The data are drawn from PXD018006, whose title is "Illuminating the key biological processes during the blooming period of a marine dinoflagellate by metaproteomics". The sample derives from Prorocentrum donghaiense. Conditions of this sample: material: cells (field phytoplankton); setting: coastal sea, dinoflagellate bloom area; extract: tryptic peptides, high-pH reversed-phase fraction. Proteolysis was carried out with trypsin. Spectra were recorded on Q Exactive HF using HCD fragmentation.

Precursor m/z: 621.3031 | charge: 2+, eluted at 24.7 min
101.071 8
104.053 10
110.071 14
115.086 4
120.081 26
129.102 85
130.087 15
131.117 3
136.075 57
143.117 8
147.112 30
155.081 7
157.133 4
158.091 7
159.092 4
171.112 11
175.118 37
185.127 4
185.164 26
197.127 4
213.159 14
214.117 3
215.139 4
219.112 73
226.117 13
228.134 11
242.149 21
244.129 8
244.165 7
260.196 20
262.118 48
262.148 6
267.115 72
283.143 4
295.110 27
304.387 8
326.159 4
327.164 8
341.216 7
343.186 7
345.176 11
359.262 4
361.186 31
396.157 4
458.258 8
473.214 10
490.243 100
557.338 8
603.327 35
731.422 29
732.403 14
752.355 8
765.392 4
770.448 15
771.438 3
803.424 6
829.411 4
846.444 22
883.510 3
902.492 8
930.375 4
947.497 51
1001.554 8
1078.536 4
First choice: YMTDKIPMSR - 99%
Elemental formula: C53H88N14O16S2; Calculated mass: 1240.5944 Da; Backbone bonds with an ion: 8 of 9; Source protein: 3-oxoacyl-[acyl-carrier-protein] reductase (PCOR1329_LOCUS32927, A0ABN9SVA2); Protein positions: 281-290
Assignments:
  490.243 y4
  267.115 a2
  136.075 imm. Y
  947.497 y8
  175.118 y1
  603.327 y5
  731.422 y6
  295.110 b2
  846.444 y7
  345.176 int TDK
  104.053 imm. M
  473.214 y4-NH3
  244.129 int DK
  327.164 int TDK-H2O
  752.355 b6
  458.258 int TDKI
  158.091 y1-NH3
  262.148 y2
  396.157 b3
  1078.536 y9